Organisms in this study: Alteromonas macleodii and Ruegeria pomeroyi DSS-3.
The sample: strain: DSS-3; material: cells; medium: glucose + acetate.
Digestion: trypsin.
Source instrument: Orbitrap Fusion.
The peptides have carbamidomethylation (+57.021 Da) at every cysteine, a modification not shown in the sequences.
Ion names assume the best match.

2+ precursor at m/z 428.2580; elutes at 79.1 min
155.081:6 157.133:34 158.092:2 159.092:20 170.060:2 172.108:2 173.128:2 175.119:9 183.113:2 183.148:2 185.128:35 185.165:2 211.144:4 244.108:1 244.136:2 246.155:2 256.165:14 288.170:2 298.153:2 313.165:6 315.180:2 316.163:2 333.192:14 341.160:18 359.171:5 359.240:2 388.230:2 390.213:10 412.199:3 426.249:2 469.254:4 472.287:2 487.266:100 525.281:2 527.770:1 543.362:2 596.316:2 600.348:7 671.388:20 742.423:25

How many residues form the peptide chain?
Length: 8 residues.

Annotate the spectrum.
{"y2": 333.192, "y3": 390.213, "y4": 487.266, "y4++": 244.136, "y5": 600.348, "y6": 671.388, "y7": 742.423, "b2": 185.128, "b3": 256.165, "y2-H2O": 315.180, "y2-NH3": 316.163, "y4-H2O": 469.254, "a2": 157.133, "int PG": 155.081, "int LP-CO": 183.148, "int LP": 211.144, "int GW": 244.108, "int PGW": 341.160, "W immonium": 159.092}

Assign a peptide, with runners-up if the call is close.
{"IAALPGWK": "99%"}

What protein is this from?
Glutathione S-transferase family protein (SPO2917, Q5LPD1, Ruegeria pomeroyi), residues 191 to 198.

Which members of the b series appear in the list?
b2 and b3.

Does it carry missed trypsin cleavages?
Missed cleavages: none.

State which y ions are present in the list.
y2, y3, y4, y5, y6 and y7.